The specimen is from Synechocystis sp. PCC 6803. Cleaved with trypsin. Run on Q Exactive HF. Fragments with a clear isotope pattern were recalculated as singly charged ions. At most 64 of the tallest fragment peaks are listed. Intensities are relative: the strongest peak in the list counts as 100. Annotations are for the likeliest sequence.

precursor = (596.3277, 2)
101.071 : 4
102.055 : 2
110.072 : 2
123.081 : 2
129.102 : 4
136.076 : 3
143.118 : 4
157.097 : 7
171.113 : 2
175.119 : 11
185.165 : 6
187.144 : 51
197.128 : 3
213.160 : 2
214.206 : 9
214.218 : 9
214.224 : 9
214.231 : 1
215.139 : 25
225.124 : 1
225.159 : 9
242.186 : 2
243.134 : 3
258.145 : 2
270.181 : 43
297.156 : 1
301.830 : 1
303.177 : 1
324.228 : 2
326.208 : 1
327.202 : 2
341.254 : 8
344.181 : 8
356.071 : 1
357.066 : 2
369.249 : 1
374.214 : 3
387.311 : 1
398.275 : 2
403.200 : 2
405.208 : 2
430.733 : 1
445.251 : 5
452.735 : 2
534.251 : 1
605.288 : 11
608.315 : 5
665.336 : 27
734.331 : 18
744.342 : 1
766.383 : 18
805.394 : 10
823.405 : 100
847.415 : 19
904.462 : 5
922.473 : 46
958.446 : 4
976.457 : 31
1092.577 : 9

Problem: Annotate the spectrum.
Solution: 175.119 = y1 +R | 303.177 = y2 +Q | 374.214 = y3 +A | 445.251 = y4 +A | 608.315 = y5 +Y | 665.336 = y6 +G | 766.383 = y7 +T | 823.405 = y8 +G | 922.473 = y9 +V | 1092.577 = y11 +GI | 157.097 = b2 +VG | 270.181 = b3 +I | 369.249 = b4 +V | 805.394 = y8-H2O | 403.200 = y8-H2O²⁺ | 904.462 = y9-H2O | 452.735 = y9-H2O²⁺ | 129.102 = a2 | 242.186 = a3 | 341.254 = a4 | 143.118 = int(GI-CO) | 171.113 = int(GI) | 185.165 = int(IV-CO) | 213.160 = int(IV) | 258.145 = int(VGT) | 327.202 = int(GIVG) | 101.071 = imm Q | 136.076 = imm Y

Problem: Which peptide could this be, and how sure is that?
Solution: VGIVGTGYAAQR, near certain, 99%